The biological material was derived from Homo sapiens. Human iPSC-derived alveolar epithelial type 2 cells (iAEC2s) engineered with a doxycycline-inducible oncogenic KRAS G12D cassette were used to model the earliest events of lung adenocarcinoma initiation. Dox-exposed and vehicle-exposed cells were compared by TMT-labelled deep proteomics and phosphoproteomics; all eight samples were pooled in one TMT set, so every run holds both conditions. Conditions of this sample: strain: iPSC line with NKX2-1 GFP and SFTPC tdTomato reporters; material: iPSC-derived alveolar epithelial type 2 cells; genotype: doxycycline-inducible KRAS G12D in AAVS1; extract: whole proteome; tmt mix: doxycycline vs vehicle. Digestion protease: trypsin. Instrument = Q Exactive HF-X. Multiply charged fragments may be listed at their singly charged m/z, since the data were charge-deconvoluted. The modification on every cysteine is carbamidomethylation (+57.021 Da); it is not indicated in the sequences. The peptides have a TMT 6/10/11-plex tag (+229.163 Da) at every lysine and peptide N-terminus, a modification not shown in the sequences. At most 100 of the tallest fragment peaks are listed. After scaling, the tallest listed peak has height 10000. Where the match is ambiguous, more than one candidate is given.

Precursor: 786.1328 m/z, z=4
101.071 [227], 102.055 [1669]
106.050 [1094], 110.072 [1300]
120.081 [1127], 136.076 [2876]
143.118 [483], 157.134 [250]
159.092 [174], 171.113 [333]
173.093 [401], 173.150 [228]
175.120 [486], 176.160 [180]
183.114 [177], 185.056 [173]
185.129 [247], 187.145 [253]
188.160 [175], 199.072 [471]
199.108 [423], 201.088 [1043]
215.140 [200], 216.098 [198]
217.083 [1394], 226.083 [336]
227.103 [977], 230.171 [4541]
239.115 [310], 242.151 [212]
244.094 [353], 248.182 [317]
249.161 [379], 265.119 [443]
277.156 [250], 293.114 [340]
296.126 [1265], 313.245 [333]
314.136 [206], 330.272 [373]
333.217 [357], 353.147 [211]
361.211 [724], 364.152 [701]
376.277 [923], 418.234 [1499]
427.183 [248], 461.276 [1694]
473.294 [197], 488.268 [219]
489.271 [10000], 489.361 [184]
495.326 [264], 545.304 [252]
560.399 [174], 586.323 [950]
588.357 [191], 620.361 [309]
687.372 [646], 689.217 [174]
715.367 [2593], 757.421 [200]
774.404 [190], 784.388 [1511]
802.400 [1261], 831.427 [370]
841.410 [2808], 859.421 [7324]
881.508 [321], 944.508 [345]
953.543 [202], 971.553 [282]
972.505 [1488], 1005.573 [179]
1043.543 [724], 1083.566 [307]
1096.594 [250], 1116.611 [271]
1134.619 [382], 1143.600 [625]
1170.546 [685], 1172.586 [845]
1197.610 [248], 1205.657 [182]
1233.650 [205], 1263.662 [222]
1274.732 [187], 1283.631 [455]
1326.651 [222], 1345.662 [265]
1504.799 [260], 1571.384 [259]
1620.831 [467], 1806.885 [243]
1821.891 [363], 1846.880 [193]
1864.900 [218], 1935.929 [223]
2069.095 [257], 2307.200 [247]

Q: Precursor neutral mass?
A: Neutral mass: 3140.502 Da; formula: (m/z − 1.00728) × 4.

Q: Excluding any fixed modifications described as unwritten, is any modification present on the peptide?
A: Negative.

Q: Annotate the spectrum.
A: 106.05 is y1 +S, 1806.89 is y14, 361.21 is b1 +M, 418.23 is b2 +G, 489.27 is b3 +A, 586.32 is b4 +P, 715.37 is b5 +E, 802.40 is b6 +S, 859.42 is b7 +G, 972.51 is b8 +L, 1043.54 is b9 +A, 1172.59 is b10 +E, 217.08 is y2-H2O, 784.39 is b6-H2O, 841.41 is b7-H2O, 333.22 is a1, 461.28 is a3, 687.37 is a5, 774.40 is a6, 831.43 is a7, 944.51 is a8, 143.12 is int(GL-CO), 157.13 is int(LA-CO), 171.11 is int(GL), 173.09 is int(AE-CO), 185.13 is int(LA), 187.15 is int(TL-CO), 199.11 is int(PE-CO), 201.09 is int(AE), 215.14 is int(TL), 216.10 is int(NE-CO), 226.08 is int(NE-H2O), 227.10 is int(PE), 239.12 is int(HT), 242.15 is int(GLA), 244.09 is int(NE), 249.16 is int(YL-CO), 265.12 is int(EY-CO), 277.16 is int(YL), 293.11 is int(EY), 296.13 is int(PES-H2O), 314.14 is int(PES), 364.15 is int(AEY), 473.29 is int(DK), 495.33 is int(KH), 620.36 is int(FDK), 757.42 is int(FDKH), 102.06 is Imm-E, 110.07 is Imm-H, 120.08 is Imm-F, 136.08 is Imm-Y, 230.17 is intact tag

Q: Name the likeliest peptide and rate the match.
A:
1. MGAPESGLAEYLFDKHTLGDSDNES (very strong, 99%)

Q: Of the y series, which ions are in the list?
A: y1 and y14.

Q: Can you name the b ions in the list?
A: b1, b2, b3, b4, b5, b6, b7, b8, b9 and b10.

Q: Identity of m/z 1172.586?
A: You are looking at b10 at m/z 1172.586, which corresponds to the first 10 residues (MGAPESGLAE), charge 1+.